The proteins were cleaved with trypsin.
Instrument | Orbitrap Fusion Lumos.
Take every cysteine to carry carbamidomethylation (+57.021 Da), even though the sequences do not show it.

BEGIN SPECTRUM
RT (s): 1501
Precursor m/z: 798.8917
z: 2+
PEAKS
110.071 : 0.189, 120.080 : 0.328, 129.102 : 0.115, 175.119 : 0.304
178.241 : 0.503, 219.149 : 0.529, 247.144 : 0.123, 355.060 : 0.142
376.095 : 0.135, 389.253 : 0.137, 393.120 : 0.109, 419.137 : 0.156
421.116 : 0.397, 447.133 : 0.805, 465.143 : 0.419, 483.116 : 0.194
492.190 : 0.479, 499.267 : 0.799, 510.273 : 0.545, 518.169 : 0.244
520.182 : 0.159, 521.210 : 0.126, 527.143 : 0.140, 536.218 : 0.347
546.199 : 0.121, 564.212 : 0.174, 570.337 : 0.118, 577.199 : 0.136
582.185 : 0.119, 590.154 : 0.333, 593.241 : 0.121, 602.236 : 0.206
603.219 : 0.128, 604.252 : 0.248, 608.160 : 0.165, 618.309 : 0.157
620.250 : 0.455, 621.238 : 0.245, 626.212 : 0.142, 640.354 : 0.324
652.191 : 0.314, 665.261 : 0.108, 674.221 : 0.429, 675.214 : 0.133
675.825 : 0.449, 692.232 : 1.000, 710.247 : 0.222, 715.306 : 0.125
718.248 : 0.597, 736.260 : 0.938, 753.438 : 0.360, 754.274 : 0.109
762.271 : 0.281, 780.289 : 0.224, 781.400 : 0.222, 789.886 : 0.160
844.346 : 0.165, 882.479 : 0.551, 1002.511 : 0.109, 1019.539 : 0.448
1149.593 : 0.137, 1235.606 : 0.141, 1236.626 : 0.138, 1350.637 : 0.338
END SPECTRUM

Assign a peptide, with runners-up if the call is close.
  FVDSEHEINHTLR, probability 99%

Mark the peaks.
mz,ion
882.479,y(7)
510.273,y(8)^2
219.149,a(2)
675.825,y(11)^2
1019.539,y(8)
753.438,y(6)
1350.637,y(11)
120.080,Imm-F
640.354,y(5)
175.119,y(1)
110.071,Imm-H
844.346,b(7)
789.886,parent-H2O^2
618.309,y(10)^2
1235.606,y(10)
389.253,y(3)
715.306,b(6)
247.144,b(2)
1002.511,y(8)-NH3

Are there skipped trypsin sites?
It has none.

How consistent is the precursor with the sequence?
Against the calculated m/z of 798.8919, the error is -0.2 ppm.

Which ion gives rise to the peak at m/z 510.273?
The peak at m/z 510.273 is y(8)^2: the last 8 residues (HEINHTLR), charge 2+.

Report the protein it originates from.
Adenylosuccinate synthetase (purA, A0A2G8ICI1), residues 203 to 215.